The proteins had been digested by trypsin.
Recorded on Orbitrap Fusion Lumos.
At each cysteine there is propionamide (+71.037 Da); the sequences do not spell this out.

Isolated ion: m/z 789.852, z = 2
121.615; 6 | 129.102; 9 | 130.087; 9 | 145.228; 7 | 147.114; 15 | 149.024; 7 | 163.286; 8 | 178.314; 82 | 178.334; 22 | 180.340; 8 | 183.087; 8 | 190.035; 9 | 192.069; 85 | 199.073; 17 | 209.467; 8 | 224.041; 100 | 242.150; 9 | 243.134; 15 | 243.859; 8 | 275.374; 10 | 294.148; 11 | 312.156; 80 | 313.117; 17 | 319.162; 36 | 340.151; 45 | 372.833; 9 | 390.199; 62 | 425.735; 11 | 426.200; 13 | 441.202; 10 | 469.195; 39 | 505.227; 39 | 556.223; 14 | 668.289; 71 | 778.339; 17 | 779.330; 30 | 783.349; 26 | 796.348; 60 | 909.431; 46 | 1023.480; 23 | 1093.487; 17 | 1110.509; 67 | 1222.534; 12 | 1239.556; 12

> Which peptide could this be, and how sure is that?
(-17.03)-QDIESNLQYDAGDK
Posterior probability: 99%
Alternatives: nothing close

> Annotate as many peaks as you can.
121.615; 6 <?> | 129.102; 9 <y1-H2O+> | 130.087; 9 <y1-NH3+> | 145.228; 7 <?> | 147.114; 15 <y1+> | 149.024; 7 <?> | 163.286; 8 <?> | 178.314; 82 <?> | 178.334; 22 <?> | 180.340; 8 <?> | 183.087; 8 <?> | 190.035; 9 <?> | 192.069; 85 <?> | 199.073; 17 <a2+> | 209.467; 8 <?> | 224.041; 100 <?> | 242.150; 9 <LQ internal> | 243.134; 15 <IE internal> | 243.859; 8 <?> | 275.374; 10 <?> | 294.148; 11 <?> | 312.156; 80 <a3+> | 313.117; 17 <?> | 319.162; 36 <y3+> | 340.151; 45 <b3+> | 372.833; 9 <?> | 390.199; 62 <y4+> | 425.735; 11 <?> | 426.200; 13 <?> | 441.202; 10 <a4+> | 469.195; 39 <b4+> | 505.227; 39 <y5+> | 556.223; 14 <b5+> | 668.289; 71 <y6+> | 778.339; 17 <y7-H2O+> | 779.330; 30 <y7-NH3+> | 783.349; 26 <b7+> | 796.348; 60 <y7+> | 909.431; 46 <y8+> | 1023.480; 23 <y9+> | 1093.487; 17 <y10-NH3+> | 1110.509; 67 <y10+> | 1222.534; 12 <y11-NH3+> | 1239.556; 12 <y11+>

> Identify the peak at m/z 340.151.
mz=340.151; ion=b3+; description=the first 3 residues (QDI), charge 1+